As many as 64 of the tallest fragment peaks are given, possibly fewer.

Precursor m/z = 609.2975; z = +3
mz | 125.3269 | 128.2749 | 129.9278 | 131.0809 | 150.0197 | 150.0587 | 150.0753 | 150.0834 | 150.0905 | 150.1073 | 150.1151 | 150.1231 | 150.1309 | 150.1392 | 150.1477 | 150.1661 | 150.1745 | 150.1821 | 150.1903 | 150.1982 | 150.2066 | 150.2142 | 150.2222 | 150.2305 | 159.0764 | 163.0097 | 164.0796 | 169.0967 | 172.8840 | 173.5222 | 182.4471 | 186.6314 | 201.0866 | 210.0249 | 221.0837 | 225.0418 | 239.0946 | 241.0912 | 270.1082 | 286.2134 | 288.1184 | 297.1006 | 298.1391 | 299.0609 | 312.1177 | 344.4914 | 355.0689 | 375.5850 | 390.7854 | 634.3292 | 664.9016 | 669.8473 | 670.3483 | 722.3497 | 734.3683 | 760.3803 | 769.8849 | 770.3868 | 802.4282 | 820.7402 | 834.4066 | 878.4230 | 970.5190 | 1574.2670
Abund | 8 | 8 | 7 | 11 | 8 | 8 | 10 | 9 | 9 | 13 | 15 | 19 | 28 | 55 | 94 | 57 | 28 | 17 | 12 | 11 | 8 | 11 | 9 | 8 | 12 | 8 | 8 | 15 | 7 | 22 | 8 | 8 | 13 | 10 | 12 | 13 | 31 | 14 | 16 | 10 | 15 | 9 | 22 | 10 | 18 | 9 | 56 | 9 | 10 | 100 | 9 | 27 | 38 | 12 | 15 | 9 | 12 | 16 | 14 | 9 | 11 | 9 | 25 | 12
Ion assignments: 802.43 y7 | 970.52 y9 +PA | 634.33 y12++ +PAE | 669.85 y13++ +A | 734.37 y14++ +E | 769.88 y15++ +A | 834.41 y16++ +E | 159.08 b2 +AS | 288.12 b3 +E | 270.11 b3-H2O | 131.08 a2 | 298.14 int EAP | 670.35 y13++ iso1 | 770.39 y15++ iso1
Proposed sequence: ASEAEAPAEPAPTKVDDK (prob. 90%)
Modifications: none
Theoretical neutral mass: 1824.8741 Da
Precursor mass error: -1.9 ppm
Share of listed intensity explained: 29%
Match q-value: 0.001
From protein: Brain abundant membrane attached signal protein 1 (BASP1, A0A5F5PF14)
Measured neutral mass: 1824.871 Da
Residues whose order the peaks leave open: A1-S2, P7-E9, P10-A11, P12-K18

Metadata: Source species: Equus caballus. Recorded for this sample: material: pregnant mare serum gonadotropin product; product: company C. Protease for the digest: trypsin. Which instrument? Q Exactive.